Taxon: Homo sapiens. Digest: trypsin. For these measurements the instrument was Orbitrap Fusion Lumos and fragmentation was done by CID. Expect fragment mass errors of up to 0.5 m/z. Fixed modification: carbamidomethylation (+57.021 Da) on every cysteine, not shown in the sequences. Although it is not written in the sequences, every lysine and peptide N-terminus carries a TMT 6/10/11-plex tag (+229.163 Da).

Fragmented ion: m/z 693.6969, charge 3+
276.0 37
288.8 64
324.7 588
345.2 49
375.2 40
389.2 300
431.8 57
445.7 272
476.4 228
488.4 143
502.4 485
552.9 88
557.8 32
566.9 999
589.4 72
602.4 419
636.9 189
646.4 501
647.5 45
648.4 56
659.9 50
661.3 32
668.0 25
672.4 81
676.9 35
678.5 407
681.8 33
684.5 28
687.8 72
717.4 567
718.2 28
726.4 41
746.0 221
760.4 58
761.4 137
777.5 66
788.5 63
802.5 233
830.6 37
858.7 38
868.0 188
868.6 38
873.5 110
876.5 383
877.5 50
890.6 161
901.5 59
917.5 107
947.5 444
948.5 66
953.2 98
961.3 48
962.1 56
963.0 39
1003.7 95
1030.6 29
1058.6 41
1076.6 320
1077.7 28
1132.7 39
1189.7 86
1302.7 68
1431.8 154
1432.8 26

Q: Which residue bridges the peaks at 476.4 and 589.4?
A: gap=113.0; residue=leucine or isoleucine (L/I); residue mass=113.1

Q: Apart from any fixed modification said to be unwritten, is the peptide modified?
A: Yes. Present: formylation on S9.

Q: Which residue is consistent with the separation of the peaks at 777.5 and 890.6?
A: Subtraction gives 113.1, which matches the residue mass of leucine or isoleucine (L/I) (113.1).

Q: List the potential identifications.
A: RFDEILEAS(+27.99)DGIMVAR
ID confidence: very likely, 90%

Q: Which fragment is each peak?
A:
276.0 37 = ?
288.8 64 = ?
324.7 588 = b3(2+)
345.2 49 = y3
375.2 40 = ?
389.2 300 = b4(2+)
431.8 57 = ?
445.7 272 = b5(2+)
476.4 228 = y4
488.4 143 = ?
502.4 485 = b6(2+)
552.9 88 = ?
557.8 32 = ?
566.9 999 = b7(2+)
589.4 72 = y5
602.4 419 = b8(2+)
636.9 189 = ?
646.4 501 = y6
647.5 45 = y6 iso1
648.4 56 = b3
659.9 50 = b9(2+)
661.3 32 = ?
668.0 25 = ?
672.4 81 = ?
676.9 35 = ?
678.5 407 = ?
681.8 33 = ?
684.5 28 = ?
687.8 72 = prec-18(3+)
717.4 567 = b10(2+)
718.2 28 = ?
726.4 41 = ?
746.0 221 = b11(2+)
760.4 58 = b4-17
761.4 137 = y7
777.5 66 = b4
788.5 63 = ?
802.5 233 = b12(2+)
830.6 37 = ?
858.7 38 = ?
868.0 188 = b13(2+)
868.6 38 = ?
873.5 110 = b5-17
876.5 383 = y8
877.5 50 = y8 iso1
890.6 161 = b5
901.5 59 = ?
917.5 107 = b14(2+)
947.5 444 = y9
948.5 66 = y9 iso1
953.2 98 = b15(2+)
961.3 48 = ?
962.1 56 = ?
963.0 39 = ?
1003.7 95 = b6
1030.6 29 = ?
1058.6 41 = y10-18
1076.6 320 = y10
1077.7 28 = y10 iso1
1132.7 39 = b7
1189.7 86 = y11
1302.7 68 = y12
1431.8 154 = y13
1432.8 26 = y13 iso1

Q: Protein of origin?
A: Pyruvate kinase PKM (PKM, P14618), residues 279 to 294.

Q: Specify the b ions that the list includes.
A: b3, b4, b5, b6, b7, b8, b9, b10, b11, b12, b13, b14 and b15.

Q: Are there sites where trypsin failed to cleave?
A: Yes: after R1 (1 in all).